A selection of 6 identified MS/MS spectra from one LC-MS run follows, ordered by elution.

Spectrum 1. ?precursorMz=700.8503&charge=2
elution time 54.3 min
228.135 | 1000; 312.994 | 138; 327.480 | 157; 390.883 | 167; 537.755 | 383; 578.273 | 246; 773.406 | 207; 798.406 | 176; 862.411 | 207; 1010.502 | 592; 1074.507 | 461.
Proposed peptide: LNVPDQGVAGM(ox)QR
Assignment confidence: high, 90%
What each peak is:
- b2, 228.14
- y10++, 537.76
- y5, 578.27
- y10-CH4SO, 1010.50
- y10, 1074.51

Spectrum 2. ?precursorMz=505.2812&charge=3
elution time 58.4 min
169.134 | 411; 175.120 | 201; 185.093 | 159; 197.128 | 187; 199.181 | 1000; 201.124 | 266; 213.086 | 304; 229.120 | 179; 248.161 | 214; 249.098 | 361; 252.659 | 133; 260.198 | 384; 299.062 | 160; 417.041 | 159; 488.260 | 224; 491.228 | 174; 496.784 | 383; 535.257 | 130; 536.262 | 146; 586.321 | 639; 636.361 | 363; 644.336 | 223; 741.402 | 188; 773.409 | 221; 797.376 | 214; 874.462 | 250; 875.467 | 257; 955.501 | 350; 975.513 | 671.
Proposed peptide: IIDPVTTHSSITTK selected as M+1
Assignment confidence: high, 90%
What each peak is:
- internal PV-CO, 169.13
- internal DP-CO, 185.09
- internal PV, 197.13
- a2, 199.18
- internal VT, 201.12
- internal DP, 213.09
- internal ID, 229.12
- y2, 248.16
- y9++, 488.26
- y11++, 586.32
- y6, 636.36
- y7, 773.41
- y8, 874.46
- y8 M+1, 875.47
- y9, 975.51

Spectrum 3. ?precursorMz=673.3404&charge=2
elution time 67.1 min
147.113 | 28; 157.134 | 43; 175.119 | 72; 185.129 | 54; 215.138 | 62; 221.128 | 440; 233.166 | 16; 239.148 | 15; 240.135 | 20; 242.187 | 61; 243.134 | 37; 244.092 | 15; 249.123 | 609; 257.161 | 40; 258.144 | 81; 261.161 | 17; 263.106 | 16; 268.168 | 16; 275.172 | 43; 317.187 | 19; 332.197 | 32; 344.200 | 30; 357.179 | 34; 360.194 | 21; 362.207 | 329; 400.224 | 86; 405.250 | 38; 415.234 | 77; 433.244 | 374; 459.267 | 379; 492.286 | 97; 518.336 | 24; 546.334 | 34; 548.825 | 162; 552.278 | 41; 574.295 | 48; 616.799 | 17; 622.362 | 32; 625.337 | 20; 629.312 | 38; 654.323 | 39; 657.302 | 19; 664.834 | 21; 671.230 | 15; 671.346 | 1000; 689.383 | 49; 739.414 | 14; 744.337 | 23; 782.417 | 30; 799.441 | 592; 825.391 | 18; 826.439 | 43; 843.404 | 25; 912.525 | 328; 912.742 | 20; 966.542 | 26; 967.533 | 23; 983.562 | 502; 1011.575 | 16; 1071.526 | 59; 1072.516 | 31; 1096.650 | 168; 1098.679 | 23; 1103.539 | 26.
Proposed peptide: LENYHSVLDQK
Assignment confidence: high, 90%
What each peak is:
- y1, 147.11
- a2, 215.14
- b2, 243.13
- y2-H2O, 257.16
- y2-NH3, 258.14
- y2, 275.17
- b3, 357.18
- y9++, 552.28
- y10++, 616.80
- b5, 657.30
- parent-NH3++, 664.83
- y6, 689.38
- b6, 744.34
- b7-H2O, 825.39
- y7, 826.44
- b7, 843.40
- b9, 1071.53
- y9, 1103.54

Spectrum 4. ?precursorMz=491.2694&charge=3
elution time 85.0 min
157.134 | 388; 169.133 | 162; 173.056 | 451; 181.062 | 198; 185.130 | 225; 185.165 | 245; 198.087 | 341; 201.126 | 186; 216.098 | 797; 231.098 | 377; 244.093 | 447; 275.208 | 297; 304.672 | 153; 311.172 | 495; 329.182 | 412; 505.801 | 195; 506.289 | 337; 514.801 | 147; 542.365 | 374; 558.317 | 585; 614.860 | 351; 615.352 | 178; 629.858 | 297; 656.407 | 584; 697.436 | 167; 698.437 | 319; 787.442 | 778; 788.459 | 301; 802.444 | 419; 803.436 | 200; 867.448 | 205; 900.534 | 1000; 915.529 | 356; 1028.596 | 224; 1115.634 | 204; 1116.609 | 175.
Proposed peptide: GDALSQLMNGPIKK
Assignment confidence: very high, 99%
What each peak is:
- internal AL-CO, 157.13
- b2, 173.06
- internal AL, 185.13
- internal LS, 201.13
- a3, 216.10
- b3, 244.09
- y2, 275.21
- internal LSQ-H2O, 311.17
- internal LSQ, 329.18
- y9-NH3++, 506.29
- y9++, 514.80
- y5, 542.37
- y10++, 558.32
- y11++, 614.86
- y6, 656.41
- y7, 787.44
- y8, 900.53
- y9, 1028.60
- y10, 1115.63

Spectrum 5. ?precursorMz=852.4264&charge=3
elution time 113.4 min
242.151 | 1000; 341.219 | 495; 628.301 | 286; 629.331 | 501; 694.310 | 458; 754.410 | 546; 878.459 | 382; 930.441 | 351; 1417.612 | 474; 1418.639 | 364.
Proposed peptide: LQVVQADIASIDSDAVVHPTNTDF
Assignment confidence: high, 90%
What each peak is:
- b2, 242.15
- b3, 341.22
- y6, 694.31
- b7, 754.41
- y8, 930.44
- y13, 1417.61

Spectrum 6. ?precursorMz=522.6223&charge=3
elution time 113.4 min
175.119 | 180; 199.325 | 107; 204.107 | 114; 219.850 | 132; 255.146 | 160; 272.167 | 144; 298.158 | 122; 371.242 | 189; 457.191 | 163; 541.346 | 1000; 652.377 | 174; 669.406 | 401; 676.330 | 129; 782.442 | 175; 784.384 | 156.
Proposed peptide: VDLPTEELQGLVPR
Assignment confidence: high, 90%
What each peak is:
- y1, 175.12
- y2-NH3, 255.15
- y2, 272.17
- y3, 371.24
- internal PTEE, 457.19
- y5, 541.35
- y6-NH3, 652.38
- y6, 669.41
- b7, 784.38

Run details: Organism(s): Mus musculus. Proteins were proteolysed with trypsin. The instrument was Orbitrap Exploris 480, and the fragmentation method was HCD.